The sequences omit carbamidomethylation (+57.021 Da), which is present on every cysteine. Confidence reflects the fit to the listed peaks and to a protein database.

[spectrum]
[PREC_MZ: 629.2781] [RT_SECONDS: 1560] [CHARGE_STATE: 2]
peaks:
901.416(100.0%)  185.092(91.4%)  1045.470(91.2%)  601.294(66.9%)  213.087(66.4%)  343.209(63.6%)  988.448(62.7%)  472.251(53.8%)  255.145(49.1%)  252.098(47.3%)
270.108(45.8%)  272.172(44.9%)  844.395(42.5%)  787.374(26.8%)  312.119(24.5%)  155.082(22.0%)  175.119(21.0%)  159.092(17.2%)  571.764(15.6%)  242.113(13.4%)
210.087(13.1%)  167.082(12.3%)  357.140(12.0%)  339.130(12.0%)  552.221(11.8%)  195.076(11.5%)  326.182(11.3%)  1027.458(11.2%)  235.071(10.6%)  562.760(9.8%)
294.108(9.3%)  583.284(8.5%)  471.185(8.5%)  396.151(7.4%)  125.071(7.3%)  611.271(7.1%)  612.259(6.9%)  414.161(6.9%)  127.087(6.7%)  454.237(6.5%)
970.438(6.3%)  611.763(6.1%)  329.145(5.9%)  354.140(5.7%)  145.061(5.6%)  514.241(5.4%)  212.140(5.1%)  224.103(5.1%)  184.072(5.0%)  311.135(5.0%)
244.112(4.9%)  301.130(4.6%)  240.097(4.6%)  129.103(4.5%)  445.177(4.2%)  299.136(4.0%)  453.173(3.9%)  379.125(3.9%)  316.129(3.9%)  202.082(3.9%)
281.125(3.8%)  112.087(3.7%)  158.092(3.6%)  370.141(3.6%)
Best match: DPGSGGWEEAPR (confidence 0.99)
Modified residues: none; Formula: C53H76N16O20; Precursor error: -0.4 ppm; Explained intensity: 87%; Bond coverage: 11 of 11
Fragment annotation:
  175.119 y1
  272.172 y2
  343.209 y3
  472.251 y4
  601.294 y5
  787.374 y6
  844.395 y7
  901.416 y8
  988.448 y9
  1045.470 y10
  571.764 y11++
  213.087 b2
  270.108 b3
  357.140 b4
  414.161 b5
  471.185 b6
  158.092 y1-NH3
  255.145 y2-NH3
  326.182 y3-NH3
  454.237 y4-H2O
  583.284 y5-H2O
  970.438 y9-H2O
  1027.458 y10-H2O
  562.760 y11-H2O++
  195.076 b2-H2O
  252.098 b3-H2O
  339.130 b4-H2O
  396.151 b5-H2O
  453.173 b6-H2O
  185.092 a2
  242.113 a3
  329.145 a4
  127.087 internal PG-CO
  145.061 internal GS
  155.082 internal PG
  184.072 internal GSG-H2O
  202.082 internal GSG
  299.136 internal PGSG
  301.130 internal GGW
  316.129 internal WE
  112.087 imm(R-NH3)
  159.092 imm(W)

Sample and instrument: Sample conditions: run type: standard. The fragmentation method was HCD. Source: synthetic peptides.